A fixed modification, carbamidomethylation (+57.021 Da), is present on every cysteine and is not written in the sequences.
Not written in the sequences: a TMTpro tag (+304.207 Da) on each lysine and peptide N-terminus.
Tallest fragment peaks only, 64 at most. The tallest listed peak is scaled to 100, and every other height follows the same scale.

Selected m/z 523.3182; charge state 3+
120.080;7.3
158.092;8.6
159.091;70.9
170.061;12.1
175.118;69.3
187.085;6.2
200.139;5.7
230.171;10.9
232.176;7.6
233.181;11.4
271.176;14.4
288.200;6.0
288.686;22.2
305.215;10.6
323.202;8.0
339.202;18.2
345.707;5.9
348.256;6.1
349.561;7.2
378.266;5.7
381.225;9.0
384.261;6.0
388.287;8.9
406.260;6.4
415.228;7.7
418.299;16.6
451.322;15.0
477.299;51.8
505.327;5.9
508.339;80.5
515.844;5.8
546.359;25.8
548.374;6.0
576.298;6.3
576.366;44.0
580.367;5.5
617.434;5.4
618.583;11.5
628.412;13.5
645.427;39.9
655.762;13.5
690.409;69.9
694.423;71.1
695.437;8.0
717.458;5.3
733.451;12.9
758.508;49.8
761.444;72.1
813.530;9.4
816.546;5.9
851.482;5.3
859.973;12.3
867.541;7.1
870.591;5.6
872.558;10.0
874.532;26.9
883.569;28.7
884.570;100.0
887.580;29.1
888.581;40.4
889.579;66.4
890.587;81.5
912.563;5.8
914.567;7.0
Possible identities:
1. TAVNALWGK: confident, 99%
Modifications: only the fixed ones | Error: -3.3 ppm | Cleavages seen: 8 of 8 | Measured neutral mass: 1566.933 Da | Order taken from the database: none
Labelled peaks: {"imm W": 159.09, "whole tag": 305.22, "y3-NH3²⁺": 339.20, "a1": 378.27, "b1": 406.26, "y1": 451.32, "b2": 477.30, "y2": 508.34, "a3": 548.37, "b3": 576.37, "b4": 690.41, "y3": 694.42, "a5": 733.45, "b5": 761.44, "b6": 874.53}

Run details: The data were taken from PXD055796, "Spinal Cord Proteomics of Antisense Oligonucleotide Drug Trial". The sample is from Homo sapiens. Conditions of this sample: run type: fraction series; material: spinal cord tissue; extract: high-pH reversed-phase peptide fraction; fraction: 28. The sample was digested using trypsin. These are HCD spectra acquired on Orbitrap Astral.